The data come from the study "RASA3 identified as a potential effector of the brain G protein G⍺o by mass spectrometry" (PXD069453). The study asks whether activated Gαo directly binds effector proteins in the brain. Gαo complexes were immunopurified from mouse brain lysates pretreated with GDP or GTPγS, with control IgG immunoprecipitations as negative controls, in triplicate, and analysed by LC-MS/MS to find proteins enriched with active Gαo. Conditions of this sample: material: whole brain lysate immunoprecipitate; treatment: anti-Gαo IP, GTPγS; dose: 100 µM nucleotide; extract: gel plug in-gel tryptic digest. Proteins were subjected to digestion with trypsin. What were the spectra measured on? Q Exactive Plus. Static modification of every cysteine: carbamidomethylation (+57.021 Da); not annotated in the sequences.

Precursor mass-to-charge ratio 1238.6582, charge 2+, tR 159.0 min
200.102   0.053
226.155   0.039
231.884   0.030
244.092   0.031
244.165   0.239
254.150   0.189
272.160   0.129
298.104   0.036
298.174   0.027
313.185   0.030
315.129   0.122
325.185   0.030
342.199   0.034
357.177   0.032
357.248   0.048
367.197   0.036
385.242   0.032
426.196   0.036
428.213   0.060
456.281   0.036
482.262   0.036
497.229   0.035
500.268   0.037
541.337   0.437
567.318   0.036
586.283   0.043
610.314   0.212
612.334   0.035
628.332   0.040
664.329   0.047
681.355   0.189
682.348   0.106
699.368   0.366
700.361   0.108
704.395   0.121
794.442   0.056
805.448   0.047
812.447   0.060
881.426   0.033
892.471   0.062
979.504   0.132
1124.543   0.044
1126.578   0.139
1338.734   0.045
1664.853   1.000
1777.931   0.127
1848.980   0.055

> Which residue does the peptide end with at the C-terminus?
K (lysine).

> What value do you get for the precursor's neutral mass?
2475.302 Da, found by subtracting 1.00728 from the m/z and multiplying the difference by 2.

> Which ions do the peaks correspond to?
244.17: y2 +PK; 357.25: y3 +L; 541.34: y5 +PS; 704.40: y6 +Y; 805.45: y7 +T; 892.47: y8 +S; 979.50: y9 +S; 1126.58: y10 +F; 1338.73: y12 +VL; 1664.85: y15 +PND; 1777.93: y16 +L; 1848.98: y17 +A; 272.16: b3 +ASL; 385.24: b4 +L; 500.27: b5 +D; 628.33: b6 +Q; 699.37: b7 +A; 812.45: b8 +L; 226.16: y2-H2O; 254.15: b3-H2O; 482.26: b5-H2O; 610.31: b6-H2O; 681.36: b7-H2O; 682.35: b7-NH3; 794.44: b8-H2O; 200.10: internal-QA; 244.09: internal-DQ; 298.17: internal-PSL; 313.19: internal-QAL; 315.13: internal-DQA; 325.19: internal-LPN; 342.20: internal-LLD; 357.18: internal-LDQ; 426.20: internal-PNDV; 428.21: internal-LDQA

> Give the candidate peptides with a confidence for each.
ASLLDQALPNDVLFSSTYPSLPK (prob. 99%)

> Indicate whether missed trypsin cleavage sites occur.
No, none.

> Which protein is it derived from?
Signal-induced proliferation-associated 1-like protein 1 (Sipa1l1, Q8C0T5), residues 1581 to 1603.

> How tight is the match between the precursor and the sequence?
The mass error is +4.9 ppm, as the calculated m/z is 1238.6521.